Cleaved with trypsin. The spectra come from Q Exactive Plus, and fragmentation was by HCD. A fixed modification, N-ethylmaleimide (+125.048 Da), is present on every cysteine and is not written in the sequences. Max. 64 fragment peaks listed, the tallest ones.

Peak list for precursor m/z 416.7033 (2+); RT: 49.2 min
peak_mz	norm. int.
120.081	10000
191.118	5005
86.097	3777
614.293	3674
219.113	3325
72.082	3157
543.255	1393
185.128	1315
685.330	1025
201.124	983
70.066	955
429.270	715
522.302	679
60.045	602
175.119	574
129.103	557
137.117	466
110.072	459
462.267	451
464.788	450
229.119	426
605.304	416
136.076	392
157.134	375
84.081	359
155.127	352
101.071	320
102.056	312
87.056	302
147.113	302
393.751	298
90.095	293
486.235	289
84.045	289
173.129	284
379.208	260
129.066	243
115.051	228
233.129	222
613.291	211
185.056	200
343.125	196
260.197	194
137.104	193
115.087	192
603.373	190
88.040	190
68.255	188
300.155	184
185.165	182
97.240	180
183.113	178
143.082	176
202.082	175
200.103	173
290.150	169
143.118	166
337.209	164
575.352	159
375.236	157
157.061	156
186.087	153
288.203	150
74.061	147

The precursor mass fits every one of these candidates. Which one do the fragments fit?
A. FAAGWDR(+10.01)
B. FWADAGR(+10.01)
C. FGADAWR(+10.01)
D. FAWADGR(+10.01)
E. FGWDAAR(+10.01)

FAAGWDR(+10.01), candidate A.

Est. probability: 99%
Peak assignments:
* 88.040 = immonium D
* 101.071 = internal AG-CO
* 115.087 = internal AA-CO
* 120.081 = immonium F
* 129.066 = internal AG
* 143.082 = internal AA
* 185.128 = y1
* 191.118 = a2
* 200.103 = internal AAG
* 219.113 = b2
* 290.150 = b3
* 300.155 = y2
* 486.235 = y3
* 543.255 = y4
* 614.293 = y5
* 685.330 = y6